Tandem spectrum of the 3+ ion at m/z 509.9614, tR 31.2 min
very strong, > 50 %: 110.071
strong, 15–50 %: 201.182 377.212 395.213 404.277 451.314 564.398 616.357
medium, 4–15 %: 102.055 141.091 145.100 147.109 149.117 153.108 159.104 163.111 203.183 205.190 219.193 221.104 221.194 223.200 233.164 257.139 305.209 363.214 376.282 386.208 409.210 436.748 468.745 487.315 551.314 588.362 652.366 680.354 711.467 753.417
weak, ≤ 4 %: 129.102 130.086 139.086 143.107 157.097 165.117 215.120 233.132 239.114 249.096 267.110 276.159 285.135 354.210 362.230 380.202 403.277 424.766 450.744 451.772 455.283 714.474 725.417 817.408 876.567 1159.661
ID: (+304.21)-VM(+15.99)EHFIK(+304.21) (prob. 0.99)
Modified residues: an iTRAQ 8-plex tag on the N-terminus, oxidation on M2 and an iTRAQ 8-plex tag on K7 | Calculated monoisotopic mass: 1526.8740 Da | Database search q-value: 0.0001 | Neutral mass: 1526.862 Da
Fragment ions:
451.314  y1
564.398  y2
711.467  y3
424.766  y4++
404.277  b1
551.314  b2
680.354  b3
817.408  b4
409.210  b4++
487.315  b2-CH4SO
616.357  b3-CH4SO
753.417  b4-CH4SO
376.282  a1
652.366  a3
257.139  internal HF-CO
285.135  internal HF
102.055  imm E
110.071  imm H
305.209  cleaved tag

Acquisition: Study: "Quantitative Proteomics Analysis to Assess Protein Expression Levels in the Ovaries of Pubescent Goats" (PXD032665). The biological source of the sample is Capra hircus. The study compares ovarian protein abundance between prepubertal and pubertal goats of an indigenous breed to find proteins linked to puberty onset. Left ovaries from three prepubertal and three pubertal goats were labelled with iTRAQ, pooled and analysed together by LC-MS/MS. Recorded for this sample: strain: Anhui white goat; material: ovary; itraq mix: prepubertal and pubertal ovaries. The digestion used trypsin. Instrument used: Q Exactive HF.